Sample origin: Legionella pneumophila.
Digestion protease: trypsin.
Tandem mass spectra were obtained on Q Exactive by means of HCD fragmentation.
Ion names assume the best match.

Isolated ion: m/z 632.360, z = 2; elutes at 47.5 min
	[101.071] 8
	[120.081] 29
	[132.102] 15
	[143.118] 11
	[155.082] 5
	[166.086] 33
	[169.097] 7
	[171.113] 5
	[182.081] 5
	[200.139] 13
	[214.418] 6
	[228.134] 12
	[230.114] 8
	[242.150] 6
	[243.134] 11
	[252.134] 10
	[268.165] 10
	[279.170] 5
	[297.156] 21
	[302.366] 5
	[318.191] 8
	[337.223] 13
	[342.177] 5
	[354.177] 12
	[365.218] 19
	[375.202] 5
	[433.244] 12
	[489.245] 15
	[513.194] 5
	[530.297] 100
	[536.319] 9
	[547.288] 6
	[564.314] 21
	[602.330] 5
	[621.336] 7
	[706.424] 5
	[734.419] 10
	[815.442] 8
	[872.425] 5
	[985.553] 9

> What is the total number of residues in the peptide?
Residues: 13.

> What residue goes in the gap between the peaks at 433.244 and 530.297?
A residue mass of 97.053, that of proline (P), matches the observed gap of 97.053.

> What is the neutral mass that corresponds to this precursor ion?
1262.705 Da, calculated as (m/z − 1.00728) × 2.

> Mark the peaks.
[(166.09, "y1 +F"), (279.17, "y2 +I"), (433.24, "y4 +PG"), (530.30, "y5 +P"), (171.11, "b2 +GI"), (268.17, "b3 +P"), (621.34, "b7"), (734.42, "b8 +I"), (985.55, "b11 +PPG"), (143.12, "a2"), (706.42, "a8"), (155.08, "internal GP"), (169.10, "internal PA"), (252.13, "internal PPG"), (297.16, "internal PAQ"), (354.18, "internal PAQG"), (365.22, "internal GPIP"), (564.31, "internal PAQGPI"), (101.07, "immonium Q"), (120.08, "immonium F")]

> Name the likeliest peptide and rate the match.
GIPAQGPIPPGIF
Estimated confidence: almost certain, 99%
Other contenders: -

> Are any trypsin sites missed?
No missed cleavages.

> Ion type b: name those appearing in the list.
b2, b3, b7, b8 and b11.

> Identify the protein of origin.
Extracellular solute-binding protein (hbpA, A0A378K4A6), residues 452 to 464; the same sequence is also encoded elsewhere (other genes: 4).